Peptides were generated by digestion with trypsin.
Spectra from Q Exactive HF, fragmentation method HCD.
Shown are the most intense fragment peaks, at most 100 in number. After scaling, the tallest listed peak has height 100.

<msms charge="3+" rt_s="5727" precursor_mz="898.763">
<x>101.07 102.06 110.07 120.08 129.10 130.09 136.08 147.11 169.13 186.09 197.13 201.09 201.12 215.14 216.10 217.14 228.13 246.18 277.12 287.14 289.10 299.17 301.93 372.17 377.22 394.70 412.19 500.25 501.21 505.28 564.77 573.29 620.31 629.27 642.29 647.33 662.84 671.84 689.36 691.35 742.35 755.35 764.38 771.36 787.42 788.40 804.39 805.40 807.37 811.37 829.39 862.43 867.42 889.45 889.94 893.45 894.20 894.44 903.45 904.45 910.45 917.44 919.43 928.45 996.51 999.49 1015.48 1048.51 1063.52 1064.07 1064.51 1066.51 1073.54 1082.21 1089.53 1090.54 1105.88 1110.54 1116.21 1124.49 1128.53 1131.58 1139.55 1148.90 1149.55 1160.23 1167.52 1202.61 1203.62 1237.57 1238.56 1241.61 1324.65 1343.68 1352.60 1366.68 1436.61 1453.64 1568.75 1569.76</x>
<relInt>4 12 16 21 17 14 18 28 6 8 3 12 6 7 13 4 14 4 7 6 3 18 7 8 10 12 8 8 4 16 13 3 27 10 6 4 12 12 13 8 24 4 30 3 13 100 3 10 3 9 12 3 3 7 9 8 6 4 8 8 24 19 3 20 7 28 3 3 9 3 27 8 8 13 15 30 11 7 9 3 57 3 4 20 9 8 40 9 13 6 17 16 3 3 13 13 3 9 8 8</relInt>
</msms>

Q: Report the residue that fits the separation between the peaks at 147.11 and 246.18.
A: The difference is 99.07, which corresponds to valine (V), residue mass 99.07.

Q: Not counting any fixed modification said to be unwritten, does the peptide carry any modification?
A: Yes, the peptide bears deamidation on N20.

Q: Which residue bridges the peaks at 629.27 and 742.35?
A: Gap of 113.08 observed, consistent with residue mass 113.08 for leucine or isoleucine (L/I).

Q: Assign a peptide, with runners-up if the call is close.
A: AYHEQLSVAEITNACFEPAN(+0.98)QMVK
How sure: confident, 98%

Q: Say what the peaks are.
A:
y7	788.40
b10	1128.53
y10	1167.52
b14++	764.38
b9	999.49
y1	147.11
y5	620.31
y9	1064.51
b6	742.35
b8-H2O	910.45
imm(F)	120.08
b8	928.45
y8	917.44
imm(Y)	136.08
y11	1238.56
y1-H2O	129.10
imm(H)	110.07
b11	1241.61
y4	505.28
y1-NH3	130.09
b10++	564.77
int TN	216.10
y12	1352.60
b12-H2O++	662.84
imm(E)	102.06
y7++	394.70
b12++	671.84
int AE	201.09
b7	829.39
b5	629.27
y3	377.22
b7-H2O	811.37
y13	1453.64
y6	691.35
b9++	500.25
b3	372.17
int NA	186.09
int PAN(+0.98)Q	412.19
int FE	277.12
int IT	215.14
int TNA	287.14
int PAN(+0.98)QMV	642.29
int LS	201.12
b4	501.21
imm(Q)	101.07
y2	246.18
int IT-H2O	197.13
b12-H2O	1324.65
int NAC	289.10
y13-NH3	1436.61
b15-NH3++	807.37

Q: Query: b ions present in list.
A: b3, b4, b5, b6, b7, b8, b9, b10, b11, b12 and b14.

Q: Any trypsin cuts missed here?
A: None.